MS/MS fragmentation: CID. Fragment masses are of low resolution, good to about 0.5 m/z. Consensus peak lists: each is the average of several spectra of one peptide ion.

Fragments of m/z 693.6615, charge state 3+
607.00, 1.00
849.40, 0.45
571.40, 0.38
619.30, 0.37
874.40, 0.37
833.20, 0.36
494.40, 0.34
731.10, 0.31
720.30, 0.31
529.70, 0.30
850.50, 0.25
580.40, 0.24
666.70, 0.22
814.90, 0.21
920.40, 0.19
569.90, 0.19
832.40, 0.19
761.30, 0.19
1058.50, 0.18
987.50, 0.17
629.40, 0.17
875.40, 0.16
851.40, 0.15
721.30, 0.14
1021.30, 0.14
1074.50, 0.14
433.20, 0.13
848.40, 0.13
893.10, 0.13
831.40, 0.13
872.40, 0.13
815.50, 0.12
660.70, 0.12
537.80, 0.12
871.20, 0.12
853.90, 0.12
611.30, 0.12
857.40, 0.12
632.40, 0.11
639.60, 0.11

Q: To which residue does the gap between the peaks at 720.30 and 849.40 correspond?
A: The interval measures 129.10 and matches glutamate (E), residue mass 129.04.

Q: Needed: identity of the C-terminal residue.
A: K = lysine.

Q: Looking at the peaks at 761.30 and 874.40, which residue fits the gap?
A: Between the peaks lies a gap of 113.10, matching leucine or isoleucine (L/I), for which the residue mass is 113.08.

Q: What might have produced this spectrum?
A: M[+15.9949]EQNLELLATAETWDNGK
Probability correct: 99%

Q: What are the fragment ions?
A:
ion	m/z
y(4)	433.20
b(8)++	494.40
b(9)++	529.70
b(10)-H2O++	571.40
b(10)++	580.40
b(11)-H2O++	607.00
y(5)	619.30
b(5)	632.40
y(6)	720.30
y(6) isotope	721.30
b(13)++	731.10
b(6)	761.30
b(14)-H2O++	814.90
y(7)-H2O	831.40
y(7)	849.40
y(7) isotope	850.50
b(7)-NH3	857.40
b(15)-H2O++	872.40
b(7)	874.40
b(7) isotope	875.40
y(16)-H2O++	893.10
y(8)	920.40
b(8)	987.50
y(9)	1021.30
b(9)	1058.50
y(10)-H2O	1074.50